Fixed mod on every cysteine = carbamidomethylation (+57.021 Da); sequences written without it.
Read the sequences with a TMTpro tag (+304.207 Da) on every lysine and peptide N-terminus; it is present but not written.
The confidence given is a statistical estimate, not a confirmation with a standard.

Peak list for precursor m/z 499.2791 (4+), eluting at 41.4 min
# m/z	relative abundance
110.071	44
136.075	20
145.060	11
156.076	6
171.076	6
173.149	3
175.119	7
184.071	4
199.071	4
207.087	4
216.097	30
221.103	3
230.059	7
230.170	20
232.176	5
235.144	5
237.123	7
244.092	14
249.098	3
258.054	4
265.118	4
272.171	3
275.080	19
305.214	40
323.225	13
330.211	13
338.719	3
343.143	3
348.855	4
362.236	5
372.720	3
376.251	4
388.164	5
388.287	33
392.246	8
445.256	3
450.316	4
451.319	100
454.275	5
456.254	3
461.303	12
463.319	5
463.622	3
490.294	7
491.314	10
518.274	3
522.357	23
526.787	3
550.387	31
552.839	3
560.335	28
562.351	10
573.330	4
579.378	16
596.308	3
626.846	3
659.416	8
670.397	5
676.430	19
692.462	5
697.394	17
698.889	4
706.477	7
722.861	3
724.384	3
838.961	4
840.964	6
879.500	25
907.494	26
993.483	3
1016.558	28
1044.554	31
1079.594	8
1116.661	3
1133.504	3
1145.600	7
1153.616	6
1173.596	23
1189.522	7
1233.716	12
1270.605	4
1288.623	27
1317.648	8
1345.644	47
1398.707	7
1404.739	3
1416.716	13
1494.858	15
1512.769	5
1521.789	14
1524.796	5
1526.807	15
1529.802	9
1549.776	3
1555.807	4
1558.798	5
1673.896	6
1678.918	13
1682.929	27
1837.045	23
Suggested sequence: REPGYHEN(+0.98)GVVK
ID confidence: firm, 99%
Other candidates: nothing close
Modifications: deamidation on N8
Molecular formula: C76[13C]14H142N20[15N]4O26
From protein: Translocating chain-associated membrane protein 2 (Tram2, Q924Z5)
Organism: Mus musculus
Observed mass: 1993.087 Da
Fragment annotation: 110.071: immonium H | 136.075: immonium Y | 305.214: cleaved tag | 348.855: b6(3+) | 372.720: b4(2+) | 451.319: y1 | 550.387: y2 | 573.330: b2-NH3 | 659.416: a3 | 706.477: y4 | 722.861: b10(2+) | 879.500: a5 | 907.494: b5 | 1016.558: a6 | 1044.554: b6 | 1145.600: a7 | 1173.596: b7 | 1270.605: b8-H2O | 1288.623: b8 | 1317.648: a9 | 1345.644: b9 | 1404.739: y10

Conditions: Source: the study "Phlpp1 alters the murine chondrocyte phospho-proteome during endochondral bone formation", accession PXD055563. The biological source of the sample is Mus musculus. Digestion: trypsin. Data acquired on Orbitrap Fusion Lumos.